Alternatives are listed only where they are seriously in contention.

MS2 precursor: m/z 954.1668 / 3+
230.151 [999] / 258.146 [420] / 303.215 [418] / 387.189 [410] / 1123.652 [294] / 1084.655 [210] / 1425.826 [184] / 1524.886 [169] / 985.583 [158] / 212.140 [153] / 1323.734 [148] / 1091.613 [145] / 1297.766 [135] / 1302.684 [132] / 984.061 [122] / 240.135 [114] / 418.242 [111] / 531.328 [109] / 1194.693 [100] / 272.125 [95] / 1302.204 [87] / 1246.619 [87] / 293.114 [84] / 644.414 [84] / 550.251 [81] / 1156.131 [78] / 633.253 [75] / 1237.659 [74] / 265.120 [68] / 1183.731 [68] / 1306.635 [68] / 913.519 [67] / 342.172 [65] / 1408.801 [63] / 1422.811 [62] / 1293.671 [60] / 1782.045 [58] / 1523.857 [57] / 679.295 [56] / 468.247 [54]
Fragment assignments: 303.215: y2, 418.242: y3, 531.328: y4, 644.414: y5, 985.583: y8, 1084.655: y9, 1183.731: y10, 1297.766: y11, 1425.826: y12, 1524.886: y13, 1782.045: y16, 984.061: y18^2, 1091.613: y20^2, 1156.131: y21^2, 1237.659: y22^2, 258.146: b2, 387.189: b3, 550.251: b4, 679.295: b5, 1408.801: y12-NH3, 1293.671: y23-NH3^2, 240.135: b2-H2O, 230.151: a2, 265.120: internal EY-CO, 293.114: internal EY
Best candidate: (cam)-SLEYESQGQGSIVQNVVNNLIIDKR
Certainty: moderate
Precursor neutral mass: 2859.479 Da

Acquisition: The specimen is from Bombyx mori. The sample: material: whole animal; time: pupa, day 3 post-pupation; stage: pupa. Peptides were produced with trypsin as the protease. The peptide ions were fragmented by HCD; the mass spectrometer was Orbitrap Exploris 480.